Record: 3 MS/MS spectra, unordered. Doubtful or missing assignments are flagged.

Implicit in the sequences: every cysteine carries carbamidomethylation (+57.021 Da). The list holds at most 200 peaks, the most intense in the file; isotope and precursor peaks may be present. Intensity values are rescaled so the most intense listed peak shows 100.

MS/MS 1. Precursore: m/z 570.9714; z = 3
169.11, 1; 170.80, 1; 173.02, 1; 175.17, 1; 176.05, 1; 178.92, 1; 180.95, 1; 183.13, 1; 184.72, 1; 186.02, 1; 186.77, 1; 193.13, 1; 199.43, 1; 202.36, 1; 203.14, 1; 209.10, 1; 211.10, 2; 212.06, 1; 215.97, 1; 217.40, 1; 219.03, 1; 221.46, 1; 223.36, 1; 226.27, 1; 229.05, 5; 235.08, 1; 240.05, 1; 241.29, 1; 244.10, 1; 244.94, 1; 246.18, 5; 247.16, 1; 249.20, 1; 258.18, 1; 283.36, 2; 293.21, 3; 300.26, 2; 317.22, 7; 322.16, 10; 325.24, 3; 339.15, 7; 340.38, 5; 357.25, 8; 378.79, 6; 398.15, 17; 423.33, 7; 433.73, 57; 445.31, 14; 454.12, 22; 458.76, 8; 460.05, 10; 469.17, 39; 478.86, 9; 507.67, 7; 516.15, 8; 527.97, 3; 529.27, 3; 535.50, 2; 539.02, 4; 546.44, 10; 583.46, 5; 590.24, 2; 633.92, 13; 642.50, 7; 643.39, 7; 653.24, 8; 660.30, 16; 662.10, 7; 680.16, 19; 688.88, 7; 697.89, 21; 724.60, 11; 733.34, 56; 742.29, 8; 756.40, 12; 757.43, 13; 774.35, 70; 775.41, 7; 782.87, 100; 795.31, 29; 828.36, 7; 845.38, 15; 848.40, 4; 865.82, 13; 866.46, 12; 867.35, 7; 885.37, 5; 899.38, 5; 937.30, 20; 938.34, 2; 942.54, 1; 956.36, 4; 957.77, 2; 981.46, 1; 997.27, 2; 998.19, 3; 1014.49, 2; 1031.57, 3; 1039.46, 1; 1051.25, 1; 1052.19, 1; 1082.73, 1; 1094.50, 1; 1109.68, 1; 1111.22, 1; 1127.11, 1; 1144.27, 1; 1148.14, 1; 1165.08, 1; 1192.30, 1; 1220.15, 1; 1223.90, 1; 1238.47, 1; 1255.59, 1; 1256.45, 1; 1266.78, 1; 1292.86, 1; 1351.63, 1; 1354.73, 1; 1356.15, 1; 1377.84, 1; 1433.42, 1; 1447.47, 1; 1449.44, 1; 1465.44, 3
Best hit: [Delta:H(2)C(2)]-LANEILDAANNTGAAVK
Conf.: 0.85
Runners-up: anything else, probability 0.15
Mods: an acetaldehyde adduct on the N-terminus
Error: -1.4 ppm
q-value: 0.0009
Measured neutral mass: 1709.892 Da
Residues whose order the peaks leave open: L1-N3, G13-A14
Ion assignments:
| m/z | ion |
|---|---|
| 229.05 | y2-NH3 |
| 246.18 | y2 |
| 317.22 | y3 |
| 325.24 | b3 |
| 378.79 | y8-H2O^2 |
| 398.15 | b7^2 |
| 423.33 | y9^2 |
| 433.73 | b8^2 |
| 445.31 | y5 |
| 454.12 | b4 |
| 458.76 | y10^2 |
| 460.05 | b9-H2O^2 |
| 469.17 | b9^2 |
| 516.15 | y11^2 |
| 529.27 | y6-NH3 |
| 546.44 | y6 |
| 583.46 | b11^2 |
| 633.92 | b12^2 |
| 643.39 | y7-NH3 |
| 653.24 | b13-H2O^2 |
| 660.30 | y7 |
| 680.16 | b6 |
| 688.88 | b14-H2O^2 |
| 697.89 | b14^2 |
| 724.60 | b15-H2O^2 |
| 733.34 | b15^2 |
| 742.29 | y15-NH3^2 or y15-H2O^2 |
| 756.40 | y8-H2O |
| 774.35 | y8 |
| 775.41 | y8 13C |
| 782.87 | b16^2 |
| 795.31 | b7 |
| 828.36 | y9-NH3 |
| 845.38 | y9 |
| 848.40 | b8-H2O |
| 866.46 | b8 |
| 867.35 | b8 13C |
| 899.38 | y10-NH3 |
| 937.30 | b9 |
| 938.34 | b9 13C |
| 1031.57 | y11 |

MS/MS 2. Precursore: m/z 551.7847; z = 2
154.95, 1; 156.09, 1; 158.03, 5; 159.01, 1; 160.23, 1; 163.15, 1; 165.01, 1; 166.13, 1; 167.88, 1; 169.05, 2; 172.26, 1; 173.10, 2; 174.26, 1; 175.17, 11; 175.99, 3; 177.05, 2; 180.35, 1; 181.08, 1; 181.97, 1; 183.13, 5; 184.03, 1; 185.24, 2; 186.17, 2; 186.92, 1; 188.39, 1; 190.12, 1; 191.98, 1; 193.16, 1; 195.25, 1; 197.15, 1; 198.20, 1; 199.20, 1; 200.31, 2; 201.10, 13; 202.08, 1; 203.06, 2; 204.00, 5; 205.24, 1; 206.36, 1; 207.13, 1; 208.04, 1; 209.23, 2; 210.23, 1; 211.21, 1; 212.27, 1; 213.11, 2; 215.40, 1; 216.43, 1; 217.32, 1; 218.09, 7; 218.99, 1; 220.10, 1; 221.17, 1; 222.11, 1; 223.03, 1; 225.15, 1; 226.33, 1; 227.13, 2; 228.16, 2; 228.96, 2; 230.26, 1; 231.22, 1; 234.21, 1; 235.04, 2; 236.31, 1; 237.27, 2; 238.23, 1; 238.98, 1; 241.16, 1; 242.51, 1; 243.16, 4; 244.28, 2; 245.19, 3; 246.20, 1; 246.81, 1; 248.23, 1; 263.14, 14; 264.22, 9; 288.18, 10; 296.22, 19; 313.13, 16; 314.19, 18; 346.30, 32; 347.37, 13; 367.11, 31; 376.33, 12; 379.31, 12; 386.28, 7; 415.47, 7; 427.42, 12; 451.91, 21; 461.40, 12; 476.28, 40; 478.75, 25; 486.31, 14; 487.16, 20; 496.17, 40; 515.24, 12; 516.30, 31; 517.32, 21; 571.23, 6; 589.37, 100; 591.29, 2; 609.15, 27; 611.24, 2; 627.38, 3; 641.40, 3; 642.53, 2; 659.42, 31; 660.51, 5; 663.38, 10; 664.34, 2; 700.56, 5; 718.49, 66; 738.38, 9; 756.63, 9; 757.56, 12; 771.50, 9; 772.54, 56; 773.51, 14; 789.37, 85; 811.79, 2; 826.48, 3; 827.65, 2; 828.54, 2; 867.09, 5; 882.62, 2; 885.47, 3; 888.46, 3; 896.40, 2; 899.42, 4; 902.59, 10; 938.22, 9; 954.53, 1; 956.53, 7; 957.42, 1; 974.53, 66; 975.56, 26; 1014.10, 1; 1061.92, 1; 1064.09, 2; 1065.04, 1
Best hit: EAIAELEQ[Deamidated]AK
Conf.: 0.99
Mods: deamidation on Q8
Error: -0.5 ppm
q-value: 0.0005
Measured neutral mass: 1101.555 Da
Residues whose order the peaks leave open: E1-A2, E7-Q8, A9-K10
Ion assignments:
| m/z | ion |
|---|---|
| 173.10 | a2 |
| 183.13 | b2-H2O |
| 201.10 | b2 |
| 218.09 | y2 |
| 296.22 | b3-H2O |
| 314.19 | b3 |
| 451.91 | y8^2 |
| 476.28 | y4 |
| 486.31 | a5 |
| 589.37 | y5 |
| 627.38 | b6 |
| 718.49 | y6 |
| 738.38 | b7-H2O |
| 771.50 | y7-H2O |
| 789.37 | y7 |
| 902.59 | y8 |

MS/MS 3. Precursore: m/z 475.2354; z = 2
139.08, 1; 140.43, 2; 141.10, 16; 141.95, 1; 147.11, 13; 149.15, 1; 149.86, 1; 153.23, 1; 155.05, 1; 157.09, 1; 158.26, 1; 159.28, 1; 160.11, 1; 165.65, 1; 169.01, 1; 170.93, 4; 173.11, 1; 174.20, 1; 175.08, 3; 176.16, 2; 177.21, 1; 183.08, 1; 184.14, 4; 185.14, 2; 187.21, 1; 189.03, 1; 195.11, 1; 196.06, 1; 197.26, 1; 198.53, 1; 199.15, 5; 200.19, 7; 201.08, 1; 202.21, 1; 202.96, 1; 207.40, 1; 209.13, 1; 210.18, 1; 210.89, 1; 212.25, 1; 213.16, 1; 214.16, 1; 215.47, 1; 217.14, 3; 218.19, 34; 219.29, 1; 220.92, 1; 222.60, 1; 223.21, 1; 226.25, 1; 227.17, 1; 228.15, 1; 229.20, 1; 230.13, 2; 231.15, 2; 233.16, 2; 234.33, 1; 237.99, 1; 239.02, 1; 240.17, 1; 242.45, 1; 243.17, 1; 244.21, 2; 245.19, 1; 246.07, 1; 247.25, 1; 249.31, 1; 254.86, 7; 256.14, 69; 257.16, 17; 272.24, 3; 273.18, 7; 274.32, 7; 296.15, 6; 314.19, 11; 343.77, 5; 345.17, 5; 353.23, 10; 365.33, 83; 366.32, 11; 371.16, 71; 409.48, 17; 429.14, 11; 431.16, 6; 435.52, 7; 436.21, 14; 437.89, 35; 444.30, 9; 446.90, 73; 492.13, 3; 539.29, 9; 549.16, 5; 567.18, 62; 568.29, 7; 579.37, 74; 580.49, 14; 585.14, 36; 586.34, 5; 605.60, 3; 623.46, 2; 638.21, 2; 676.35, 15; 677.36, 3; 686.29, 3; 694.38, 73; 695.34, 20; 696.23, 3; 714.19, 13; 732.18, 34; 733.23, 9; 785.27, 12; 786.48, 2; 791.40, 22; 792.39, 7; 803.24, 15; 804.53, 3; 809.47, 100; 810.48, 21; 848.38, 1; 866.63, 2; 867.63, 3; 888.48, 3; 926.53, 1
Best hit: [Delta:H(2)C(2)]-GGDDTLFAK
Conf.: 0.80
Runners-up: anything else, probability 0.20
Measured neutral mass: 948.456 Da
Ion assignments:
| m/z | ion |
|---|---|
| 141.10 | b2 |
| 147.11 | y1 |
| 200.19 | y2-H2O |
| 218.19 | y2 |
| 256.14 | b3 |
| 353.23 | b4-H2O |
| 365.33 | y3 |
| 366.32 | y3 13C |
| 371.16 | b4 |
| 567.18 | b6-H2O |
| 568.29 | b6-H2O 13C |
| 579.37 | y5 |
| 580.49 | y5 13C |
| 585.14 | b6 |
| 676.35 | y6-H2O |
| 694.38 | y6 |
| 695.34 | y6 13C |
| 785.27 | b8-H2O |
| 791.40 | y7-H2O |
| 803.24 | b8 |
| 809.47 | y7 |
| 810.48 | y7 13C |

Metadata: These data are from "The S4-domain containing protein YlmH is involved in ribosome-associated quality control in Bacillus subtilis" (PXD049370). Material from Bacillus subtilis subsp. subtilis str. 168 was analysed. Peptides were generated by digestion with trypsin. Measurements were performed with Q Exactive Plus as the instrument. MS2 resolution: low (0.5 m/z tolerance).